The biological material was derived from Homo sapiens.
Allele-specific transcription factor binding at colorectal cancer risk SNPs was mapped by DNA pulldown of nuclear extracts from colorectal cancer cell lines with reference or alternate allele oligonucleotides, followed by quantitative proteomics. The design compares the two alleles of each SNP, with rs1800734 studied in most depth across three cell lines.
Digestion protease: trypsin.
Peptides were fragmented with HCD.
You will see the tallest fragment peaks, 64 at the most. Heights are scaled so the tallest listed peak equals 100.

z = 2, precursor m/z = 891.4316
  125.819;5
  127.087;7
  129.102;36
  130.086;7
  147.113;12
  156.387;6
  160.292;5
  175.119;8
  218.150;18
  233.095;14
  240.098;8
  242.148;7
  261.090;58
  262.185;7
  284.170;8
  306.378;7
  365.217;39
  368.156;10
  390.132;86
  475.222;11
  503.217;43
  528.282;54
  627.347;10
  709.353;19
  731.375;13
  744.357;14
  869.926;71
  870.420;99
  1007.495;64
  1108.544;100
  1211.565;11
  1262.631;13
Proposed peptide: MEELK(carb)TGGEHVYFAK (prob. 0.98)
PTMs: carbamylation on K5
Calculated mass: 1780.8454 Da
Precursor error: +1.8 ppm
Backbone bonds with an ion: 10 of 14
Residues whose order the peaks leave open: M1-E2, G7-H10
Fragment ions: 1108.54 y10, 390.13 b3, 1007.50 y9, 261.09 b2, 528.28 y4, 503.22 b4, 365.22 y3, 129.10 y1-H2O, 218.15 y2, 233.10 a2, 147.11 y1, 475.22 a4, 627.35 y5, 130.09 y1-NH3